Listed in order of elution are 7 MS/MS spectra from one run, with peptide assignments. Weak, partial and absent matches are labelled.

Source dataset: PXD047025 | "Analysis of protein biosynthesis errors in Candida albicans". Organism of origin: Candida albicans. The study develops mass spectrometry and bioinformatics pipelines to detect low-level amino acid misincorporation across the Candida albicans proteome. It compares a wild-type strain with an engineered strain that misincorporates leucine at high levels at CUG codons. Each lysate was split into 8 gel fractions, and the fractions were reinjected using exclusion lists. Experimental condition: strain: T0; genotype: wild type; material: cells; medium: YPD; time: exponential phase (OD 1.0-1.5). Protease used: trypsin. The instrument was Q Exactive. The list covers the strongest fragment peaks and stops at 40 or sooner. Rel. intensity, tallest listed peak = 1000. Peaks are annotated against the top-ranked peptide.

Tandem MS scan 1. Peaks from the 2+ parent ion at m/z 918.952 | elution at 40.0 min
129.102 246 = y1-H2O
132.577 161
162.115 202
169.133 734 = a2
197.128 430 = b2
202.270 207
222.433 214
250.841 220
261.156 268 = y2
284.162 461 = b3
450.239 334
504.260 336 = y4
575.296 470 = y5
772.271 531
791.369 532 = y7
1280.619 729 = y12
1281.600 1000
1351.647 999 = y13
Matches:
1. PVSTTATTSSISEAGWNK, probability 90%

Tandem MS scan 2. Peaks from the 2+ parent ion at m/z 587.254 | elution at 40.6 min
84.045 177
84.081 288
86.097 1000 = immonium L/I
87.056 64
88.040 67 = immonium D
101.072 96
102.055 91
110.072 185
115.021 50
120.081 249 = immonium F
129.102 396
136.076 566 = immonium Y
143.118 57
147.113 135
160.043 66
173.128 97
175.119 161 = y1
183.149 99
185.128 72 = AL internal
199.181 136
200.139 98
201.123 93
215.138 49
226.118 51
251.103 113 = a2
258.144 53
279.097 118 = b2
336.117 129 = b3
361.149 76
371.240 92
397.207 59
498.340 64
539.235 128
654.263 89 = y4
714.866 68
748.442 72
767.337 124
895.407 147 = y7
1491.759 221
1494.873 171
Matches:
1. YDGALD[+57.0215]C[+57.0215]FR, probability 40%
2. other, probability 60%

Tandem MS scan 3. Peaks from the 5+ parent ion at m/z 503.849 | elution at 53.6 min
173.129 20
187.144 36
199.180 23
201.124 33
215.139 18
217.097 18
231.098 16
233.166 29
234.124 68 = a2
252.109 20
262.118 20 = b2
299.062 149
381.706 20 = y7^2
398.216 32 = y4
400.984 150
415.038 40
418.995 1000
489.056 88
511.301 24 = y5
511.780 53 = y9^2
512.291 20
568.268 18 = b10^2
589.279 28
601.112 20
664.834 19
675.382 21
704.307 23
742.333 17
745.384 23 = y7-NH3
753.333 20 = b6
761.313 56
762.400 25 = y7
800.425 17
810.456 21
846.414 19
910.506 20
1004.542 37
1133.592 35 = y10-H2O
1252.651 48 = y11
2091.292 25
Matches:
1. NFGDYRPN[+0.9840]GIQTEFINHIGGHK, probability 90%

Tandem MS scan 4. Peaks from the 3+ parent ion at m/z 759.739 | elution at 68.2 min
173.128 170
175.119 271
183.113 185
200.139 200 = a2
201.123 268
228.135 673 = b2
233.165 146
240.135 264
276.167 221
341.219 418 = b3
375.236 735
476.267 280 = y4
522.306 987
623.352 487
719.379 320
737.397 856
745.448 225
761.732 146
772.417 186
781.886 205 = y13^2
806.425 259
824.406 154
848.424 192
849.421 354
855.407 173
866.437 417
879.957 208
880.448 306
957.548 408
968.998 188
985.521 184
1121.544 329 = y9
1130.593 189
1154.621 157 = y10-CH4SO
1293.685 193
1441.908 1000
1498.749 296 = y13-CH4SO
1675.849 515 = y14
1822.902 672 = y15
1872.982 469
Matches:
1. LNLLFITNEPRDNLM[+15.9949]ESIK isolated at M+1, probability 70%
2. other, probability 30%

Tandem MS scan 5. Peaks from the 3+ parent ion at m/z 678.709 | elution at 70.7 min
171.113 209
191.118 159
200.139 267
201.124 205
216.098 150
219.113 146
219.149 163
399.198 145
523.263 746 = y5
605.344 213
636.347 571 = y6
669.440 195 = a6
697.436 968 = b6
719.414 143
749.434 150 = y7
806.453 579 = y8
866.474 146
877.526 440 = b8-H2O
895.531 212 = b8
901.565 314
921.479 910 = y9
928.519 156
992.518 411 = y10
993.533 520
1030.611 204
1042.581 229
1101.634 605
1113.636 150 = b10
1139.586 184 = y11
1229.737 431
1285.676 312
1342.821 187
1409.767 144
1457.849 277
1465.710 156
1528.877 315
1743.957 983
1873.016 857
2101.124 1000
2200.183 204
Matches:
1. IRLVSQPTFAN[+0.9840]GLIGGFSR, probability 90%

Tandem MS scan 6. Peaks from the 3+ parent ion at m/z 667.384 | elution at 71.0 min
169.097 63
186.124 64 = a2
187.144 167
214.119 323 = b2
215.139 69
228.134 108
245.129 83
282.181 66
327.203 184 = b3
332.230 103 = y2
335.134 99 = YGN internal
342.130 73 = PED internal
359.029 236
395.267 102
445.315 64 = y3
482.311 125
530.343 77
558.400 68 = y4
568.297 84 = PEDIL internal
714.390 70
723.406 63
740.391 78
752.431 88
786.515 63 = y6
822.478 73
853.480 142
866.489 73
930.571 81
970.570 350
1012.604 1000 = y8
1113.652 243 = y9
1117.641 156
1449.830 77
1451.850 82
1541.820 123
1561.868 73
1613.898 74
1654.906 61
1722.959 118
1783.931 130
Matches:
1. VNLIYGNLTPEDILLK[+57.0215]K, probability 50%
2. VNLIYGNLTPEDILLKK[+57.0215], probability 25%
3. other, probability 25%
These differ only in where the modification sits.

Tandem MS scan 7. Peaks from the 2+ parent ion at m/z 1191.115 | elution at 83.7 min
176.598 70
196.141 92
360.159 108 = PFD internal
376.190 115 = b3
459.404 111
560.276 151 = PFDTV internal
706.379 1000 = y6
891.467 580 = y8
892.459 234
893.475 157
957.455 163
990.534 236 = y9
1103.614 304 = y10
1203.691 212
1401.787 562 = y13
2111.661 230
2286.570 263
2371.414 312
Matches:
1. DLFAGTM[+15.9949]GGIAQVLVGQPFDTVK isolated at M+1, probability 90%